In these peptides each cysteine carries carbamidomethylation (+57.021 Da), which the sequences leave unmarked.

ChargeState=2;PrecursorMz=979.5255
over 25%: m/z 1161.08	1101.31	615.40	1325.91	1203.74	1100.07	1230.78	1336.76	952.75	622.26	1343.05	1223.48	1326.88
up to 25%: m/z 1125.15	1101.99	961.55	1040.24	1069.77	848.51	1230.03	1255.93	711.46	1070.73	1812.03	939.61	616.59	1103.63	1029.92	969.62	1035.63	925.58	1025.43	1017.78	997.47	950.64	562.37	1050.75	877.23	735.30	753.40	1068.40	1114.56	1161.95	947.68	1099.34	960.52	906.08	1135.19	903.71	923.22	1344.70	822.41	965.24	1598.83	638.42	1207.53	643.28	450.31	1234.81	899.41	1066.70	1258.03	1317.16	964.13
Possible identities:
#1 GQTPEEILEIILGDFGVK, 90%
Calculated monoisotopic mass: 1957.0408 Da; Precursor error: -2.2 ppm; Share of listed intensity explained: 16%; Cleavages seen: 7 of 17; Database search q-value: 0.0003; Protein's organism: Eubacterium limosum; Precursor neutral mass: 1957.036 Da
Interpreted peaks:
* 450.31 = y4
* 622.26 = y6
* 735.30 = y7
* 848.51 = y8
* 961.55 = y9
* 997.47 = b9
* 1203.74 = y11
* 1336.76 = b12
* 1812.03 = b17

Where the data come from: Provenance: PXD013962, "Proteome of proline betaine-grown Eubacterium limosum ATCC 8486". The sample was obtained from Eubacterium limosum. Experimental condition: strain: ATCC 8486; material: cells; medium: defined medium with 50 mM proline betaine; treatment: growth substrate proline betaine. Digestion was done with trypsin. Instrument used: Orbitrap Fusion. Low-resolution MS/MS; allow 0.5 m/z on fragment masses.